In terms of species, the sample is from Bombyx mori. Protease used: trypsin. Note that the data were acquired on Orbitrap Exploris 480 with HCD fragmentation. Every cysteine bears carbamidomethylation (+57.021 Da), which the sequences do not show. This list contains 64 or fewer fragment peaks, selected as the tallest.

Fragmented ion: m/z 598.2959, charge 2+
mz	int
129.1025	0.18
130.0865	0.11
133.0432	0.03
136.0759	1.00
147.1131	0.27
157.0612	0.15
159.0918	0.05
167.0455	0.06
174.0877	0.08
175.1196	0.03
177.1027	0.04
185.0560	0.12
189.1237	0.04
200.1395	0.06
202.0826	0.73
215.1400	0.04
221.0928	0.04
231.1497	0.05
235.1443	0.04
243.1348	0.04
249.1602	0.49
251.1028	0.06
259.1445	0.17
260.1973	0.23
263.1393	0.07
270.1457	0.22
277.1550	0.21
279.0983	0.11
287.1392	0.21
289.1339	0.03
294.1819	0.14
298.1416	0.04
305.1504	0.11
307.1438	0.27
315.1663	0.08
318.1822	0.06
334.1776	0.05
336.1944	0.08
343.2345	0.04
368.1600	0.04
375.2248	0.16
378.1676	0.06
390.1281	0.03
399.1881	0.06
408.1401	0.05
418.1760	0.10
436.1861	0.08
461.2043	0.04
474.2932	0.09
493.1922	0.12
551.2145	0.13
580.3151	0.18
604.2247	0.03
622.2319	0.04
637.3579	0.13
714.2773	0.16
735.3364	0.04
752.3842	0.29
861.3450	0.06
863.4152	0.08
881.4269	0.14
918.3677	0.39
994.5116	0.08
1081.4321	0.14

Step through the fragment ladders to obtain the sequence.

Charge 2+ and m/z 598.2959 put the neutral mass of the precursor at 1194.577 Da.

In the y series, reading runs from the C-terminus and begins at water plus a proton (19.018):
y1 147.1131: +128.0953 = K
y2 260.1973: +113.0842 = L/I
y3 375.2248: +115.0275 = D
y4 474.2932: +99.0684 = V
y5 637.3579: +163.0647 = Y
y6 752.3842: +115.0263 = tentatively D
y7 881.4269: +129.0427 = E
y8 994.5116: +113.0847 = L/I
Remaining mass between the last y ion and MH+: 201.07 = tentatively N + S, order unknown

b-ion ladder, read starting at the N-terminus, from a single proton (1.007):
b2 202.0826: +201.0753 = tentatively N + S, order unknown
b3 315.1663: +113.0837 = L/I

That gives <201.0753>LE<115.0263>YVDLK; these steps do not settle the rest. I and L are not distinguished.

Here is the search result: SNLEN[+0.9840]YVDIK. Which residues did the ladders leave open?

- SN: calculated 201.075, observed 201.0753
- N[+0.9840]: calculated 115.027, observed 115.0263
Total: 1194.577 Da calculated, 1194.577 Da from the precursor.

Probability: 0.99
Fragment ions:
ion	m/z
y1	147.1131
y2	260.1973
y3	375.2248
y4	474.2932
y5	637.3579
y6	752.3842
y7	881.4269
y8	994.5116
b2	202.0826
b3	315.1663
y1-H2O	129.1025
y1-NH3	130.0865
y7-H2O	863.4152
b2-NH3	185.0560
b3-NH3	298.1416
a2	174.0877
int. LE-CO	215.1400
int. YV-CO	235.1443
int. LE	243.1348
int. N[+0.9840]Y-CO	251.1028
int. YV	263.1393
int. N[+0.9840]Y	279.0983
int. N[+0.9840]YV	378.1676
int. EN[+0.9840]Y-H2O	390.1281
int. EN[+0.9840]Y	408.1401
int. N[+0.9840]YVD	493.1922
Imm-Y	136.0759